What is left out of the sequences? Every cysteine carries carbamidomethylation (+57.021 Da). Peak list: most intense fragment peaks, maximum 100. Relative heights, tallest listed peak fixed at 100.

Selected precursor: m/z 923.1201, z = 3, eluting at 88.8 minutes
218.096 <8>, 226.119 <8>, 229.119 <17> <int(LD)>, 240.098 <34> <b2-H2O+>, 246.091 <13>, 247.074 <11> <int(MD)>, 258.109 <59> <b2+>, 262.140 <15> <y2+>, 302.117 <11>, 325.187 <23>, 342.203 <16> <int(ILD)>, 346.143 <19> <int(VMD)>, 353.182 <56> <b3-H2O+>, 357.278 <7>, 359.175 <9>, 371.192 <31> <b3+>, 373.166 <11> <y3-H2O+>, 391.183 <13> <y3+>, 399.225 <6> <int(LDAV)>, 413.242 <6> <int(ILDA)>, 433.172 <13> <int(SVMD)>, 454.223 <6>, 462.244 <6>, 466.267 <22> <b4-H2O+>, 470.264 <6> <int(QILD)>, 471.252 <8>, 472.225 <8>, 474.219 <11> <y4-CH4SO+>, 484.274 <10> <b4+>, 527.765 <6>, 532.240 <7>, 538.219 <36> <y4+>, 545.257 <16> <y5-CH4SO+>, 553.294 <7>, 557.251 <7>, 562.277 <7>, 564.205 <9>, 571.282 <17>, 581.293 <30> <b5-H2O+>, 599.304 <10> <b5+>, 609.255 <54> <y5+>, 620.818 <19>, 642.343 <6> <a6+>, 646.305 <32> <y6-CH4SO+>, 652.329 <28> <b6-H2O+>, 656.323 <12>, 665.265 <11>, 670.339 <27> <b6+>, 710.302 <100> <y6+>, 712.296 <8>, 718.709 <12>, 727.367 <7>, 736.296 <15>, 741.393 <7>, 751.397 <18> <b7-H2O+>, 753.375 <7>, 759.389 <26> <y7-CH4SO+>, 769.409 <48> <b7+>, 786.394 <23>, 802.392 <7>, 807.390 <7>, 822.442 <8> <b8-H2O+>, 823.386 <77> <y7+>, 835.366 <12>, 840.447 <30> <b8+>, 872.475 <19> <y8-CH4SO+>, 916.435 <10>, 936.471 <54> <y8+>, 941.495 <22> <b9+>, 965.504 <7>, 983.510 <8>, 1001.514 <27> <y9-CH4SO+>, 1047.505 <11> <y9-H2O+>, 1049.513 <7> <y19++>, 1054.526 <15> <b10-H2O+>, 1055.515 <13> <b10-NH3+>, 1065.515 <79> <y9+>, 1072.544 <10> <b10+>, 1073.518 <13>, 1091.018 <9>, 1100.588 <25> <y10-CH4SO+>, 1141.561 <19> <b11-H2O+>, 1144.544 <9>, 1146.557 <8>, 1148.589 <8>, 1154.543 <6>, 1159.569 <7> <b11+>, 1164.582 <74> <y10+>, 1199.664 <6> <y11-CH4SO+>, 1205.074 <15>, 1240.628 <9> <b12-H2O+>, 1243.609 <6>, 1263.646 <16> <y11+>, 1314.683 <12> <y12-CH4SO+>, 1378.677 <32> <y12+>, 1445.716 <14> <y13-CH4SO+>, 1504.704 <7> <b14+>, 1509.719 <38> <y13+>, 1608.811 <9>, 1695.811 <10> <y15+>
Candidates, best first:
  EQILDAVATMSVMDVVELITAM(+15.99)EDK (very strong, 99%)
Modified residues: oxidation on M22 | Precursor mass error: +0.3 ppm | Bond coverage: 22 of 24 | Stretches of unproven order: E1-Q2, D24-K25

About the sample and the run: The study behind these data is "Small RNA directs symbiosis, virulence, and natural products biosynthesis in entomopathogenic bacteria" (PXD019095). Taxonomy: Photorhabdus laumondii. Digestion protease: trypsin. Acquired on Q Exactive.